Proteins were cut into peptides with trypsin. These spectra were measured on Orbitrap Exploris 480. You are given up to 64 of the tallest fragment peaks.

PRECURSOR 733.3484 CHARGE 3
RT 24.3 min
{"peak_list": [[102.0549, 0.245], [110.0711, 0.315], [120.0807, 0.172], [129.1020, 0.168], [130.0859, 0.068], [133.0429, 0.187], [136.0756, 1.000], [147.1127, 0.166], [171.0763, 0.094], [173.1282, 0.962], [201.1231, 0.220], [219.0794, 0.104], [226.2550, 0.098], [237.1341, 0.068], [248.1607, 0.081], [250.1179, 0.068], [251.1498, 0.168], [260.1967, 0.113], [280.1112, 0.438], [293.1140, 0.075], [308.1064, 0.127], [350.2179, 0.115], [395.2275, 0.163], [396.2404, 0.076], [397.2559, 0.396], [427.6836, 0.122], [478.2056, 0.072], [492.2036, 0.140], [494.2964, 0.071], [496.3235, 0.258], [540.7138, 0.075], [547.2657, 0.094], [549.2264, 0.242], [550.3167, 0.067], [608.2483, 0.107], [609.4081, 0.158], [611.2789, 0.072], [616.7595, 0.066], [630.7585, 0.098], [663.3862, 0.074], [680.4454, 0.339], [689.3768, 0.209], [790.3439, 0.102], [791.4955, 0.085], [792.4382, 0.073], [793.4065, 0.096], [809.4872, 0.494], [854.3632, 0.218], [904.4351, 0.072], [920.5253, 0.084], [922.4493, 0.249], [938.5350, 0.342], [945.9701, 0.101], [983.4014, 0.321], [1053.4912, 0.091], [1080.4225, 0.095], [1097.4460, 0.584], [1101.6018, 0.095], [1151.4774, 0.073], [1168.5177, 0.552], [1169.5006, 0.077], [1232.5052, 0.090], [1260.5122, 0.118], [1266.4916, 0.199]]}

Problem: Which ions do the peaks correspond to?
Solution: 147.1127 [y1 +K]; 260.1967 [y2 +L]; 397.2559 [y3 +H]; 496.3235 [y4 +V]; 609.4081 [y5 +I]; 680.4454 [y6 +A]; 809.4872 [y7 +E]; 938.5350 [y8 +E]; 1101.6018 [y9 +Y]; 945.9701 [y15^2]; 308.1064 [b2 +C[Carbamidomethyl]F]; 611.2789 [b4 +FR]; 854.3632 [b6 +QD]; 427.6836 [b6^2]; 983.4014 [b7 +E]; 492.2036 [b7^2]; 1097.4460 [b8 +N]; 549.2264 [b8^2]; 1260.5122 [b9 +Y]; 630.7585 [b9^2]; 129.1020 [y1-H2O]; 130.0859 [y1-NH3]; 396.2404 [y7-H2O^2]; 920.5253 [y8-H2O]; 1080.4225 [b8-NH3]; 540.7138 [b8-NH3^2]; 133.0429 [a1]; 280.1112 [a2]; 237.1341 [internal-VH]; 251.1498 [internal-HL]; 293.1140 [internal-YE]; 350.2179 [internal-IVH]; 547.2657 [internal-FRQD]; 102.0549 [immonium E]; 110.0711 [immonium H]; 120.0807 [immonium F]; 136.0756 [immonium Y]

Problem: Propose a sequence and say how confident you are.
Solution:
1. C[Carbamidomethyl]FFRQDENYEEAIVHLK (99%)

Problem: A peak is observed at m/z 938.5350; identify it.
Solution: The m/z 938.5350 peak is y8, meaning the last 8 residues (EEAIVHLK), charge 1+.

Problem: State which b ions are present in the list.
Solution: b2, b4, b6, b7, b8 and b9.